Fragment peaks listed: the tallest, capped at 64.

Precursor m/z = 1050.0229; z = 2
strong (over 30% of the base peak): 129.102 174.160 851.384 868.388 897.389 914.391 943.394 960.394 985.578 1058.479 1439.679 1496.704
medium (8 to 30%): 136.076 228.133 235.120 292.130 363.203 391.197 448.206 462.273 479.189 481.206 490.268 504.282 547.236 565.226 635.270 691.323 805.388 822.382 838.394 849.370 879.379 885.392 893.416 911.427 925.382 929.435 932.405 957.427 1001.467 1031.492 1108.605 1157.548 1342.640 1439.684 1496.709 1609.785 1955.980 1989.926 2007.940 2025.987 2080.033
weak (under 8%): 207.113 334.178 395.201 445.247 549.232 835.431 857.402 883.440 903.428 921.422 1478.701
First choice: GVAYVLGPGQVGYFGSVGEDK
Match confidence: 0.99
Chemical formula: C96H143N23O30 | Calculated mass: 2098.0371 Da | Bonds covered: 12 of 20 | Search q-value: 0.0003 | Order taken from the database: G1-A3, G9-Q10, G15-V17, G18-K21
Fragment matches: a2 129.102, immonium Y 136.076, b3 228.133, internal FGS 292.130, internal VAY 334.178, a4 363.203, b4 391.197, y4 448.206, a5 462.273, b5 490.268, y7 691.323, y16++ 805.388, y8 838.394, y9 1001.467, y10 1058.479, y11 1157.548, y13 1342.640, y14 1439.679, y15-H2O 1478.701, y15 1496.704, y16 1609.785

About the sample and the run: The enzyme used for digestion was trypsin.